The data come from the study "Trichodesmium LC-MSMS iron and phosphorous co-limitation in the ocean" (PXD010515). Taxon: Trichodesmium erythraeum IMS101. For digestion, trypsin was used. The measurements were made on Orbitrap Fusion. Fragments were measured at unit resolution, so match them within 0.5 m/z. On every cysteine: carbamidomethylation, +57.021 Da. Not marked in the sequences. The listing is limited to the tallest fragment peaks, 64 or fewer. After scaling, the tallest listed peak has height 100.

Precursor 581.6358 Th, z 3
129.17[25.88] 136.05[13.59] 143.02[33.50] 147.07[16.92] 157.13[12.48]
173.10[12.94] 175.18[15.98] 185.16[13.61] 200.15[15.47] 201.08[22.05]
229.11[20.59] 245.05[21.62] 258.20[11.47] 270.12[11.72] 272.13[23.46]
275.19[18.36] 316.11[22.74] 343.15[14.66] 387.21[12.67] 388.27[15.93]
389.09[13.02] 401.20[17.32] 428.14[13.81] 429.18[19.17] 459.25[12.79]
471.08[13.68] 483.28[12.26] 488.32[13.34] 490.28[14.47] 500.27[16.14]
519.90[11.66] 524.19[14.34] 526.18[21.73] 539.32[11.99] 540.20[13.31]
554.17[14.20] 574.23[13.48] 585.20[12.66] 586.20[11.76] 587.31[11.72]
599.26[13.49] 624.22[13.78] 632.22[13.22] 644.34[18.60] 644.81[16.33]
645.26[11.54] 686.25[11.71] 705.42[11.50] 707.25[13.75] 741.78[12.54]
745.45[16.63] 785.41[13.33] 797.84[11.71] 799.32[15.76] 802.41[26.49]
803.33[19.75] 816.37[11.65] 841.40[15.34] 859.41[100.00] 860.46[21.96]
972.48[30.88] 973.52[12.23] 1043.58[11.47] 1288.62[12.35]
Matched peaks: b2 (143.02), y1 (147.07), y2-NH3 (258.20), b3 (272.13), y2 (275.19), b4 (343.15), y3 (388.27), y4 (459.25), y5 (574.23), b13^2 (585.20), y13^2 (644.34), y7 (745.45), y8-NH3 (785.41), y8 (802.41), y9-H2O (841.40), y9 (859.41), y9 13C (860.46), y10 (972.48), y10 13C (973.52), y11 (1043.58)
ID: AAEAIDEALGGNGDALKK, 99%
Formula: C73H123N21O28
Calculated mass: 1741.8846 Da
Precursor error: +0.5 ppm
Share of listed intensity explained: 40%
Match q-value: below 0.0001
Protein: Geranylgeranyl reductase (Tery_3777, Q10Y50)
Taxon: Trichodesmium erythraeum